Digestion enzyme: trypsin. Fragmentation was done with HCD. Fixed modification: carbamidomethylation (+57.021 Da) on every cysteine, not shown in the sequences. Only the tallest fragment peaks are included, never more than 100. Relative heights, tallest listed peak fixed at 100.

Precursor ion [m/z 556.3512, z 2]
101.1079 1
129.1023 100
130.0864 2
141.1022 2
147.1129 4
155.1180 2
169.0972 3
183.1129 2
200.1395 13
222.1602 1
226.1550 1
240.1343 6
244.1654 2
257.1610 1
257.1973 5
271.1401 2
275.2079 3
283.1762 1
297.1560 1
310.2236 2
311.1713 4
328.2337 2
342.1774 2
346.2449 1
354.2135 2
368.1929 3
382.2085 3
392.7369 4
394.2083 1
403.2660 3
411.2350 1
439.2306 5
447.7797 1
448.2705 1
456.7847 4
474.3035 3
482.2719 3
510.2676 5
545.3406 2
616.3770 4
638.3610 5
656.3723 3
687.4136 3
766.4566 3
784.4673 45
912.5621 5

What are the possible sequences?
AKKPAAAAGAKK - very high

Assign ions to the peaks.
101.1079 [imm K]; 129.1023 [y1-H2O]; 130.0864 [y1-NH3]; 147.1129 [y1]; 183.1129 [b2-NH3]; 200.1395 [b2]; 240.1343 [PAA internal]; 257.1610 [GAK internal]; 257.1973 [y2-H2O]; 271.1401 [AAAG internal]; 275.2079 [y2]; 310.2236 [b3-H2O]; 311.1713 [PAAA internal]; 328.2337 [b3]; 346.2449 [y3]; 382.2085 [PAAAA internal]; 392.7369 [y9^2]; 403.2660 [y4]; 439.2306 [PAAAAG internal]; 448.2705 [y10-NH3^2]; 456.7847 [y10^2]; 474.3035 [y5]; 545.3406 [y6]; 616.3770 [y7]; 687.4136 [y8]; 766.4566 [b9]; 784.4673 [y9]; 912.5621 [y10]

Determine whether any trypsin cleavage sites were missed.
The count is 2, after K2 and K11.

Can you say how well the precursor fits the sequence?
m/z (calc) = 556.3509; error = +0.5 ppm.

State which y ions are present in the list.
y1, y2, y3, y4, y5, y6, y7, y8, y9 and y10.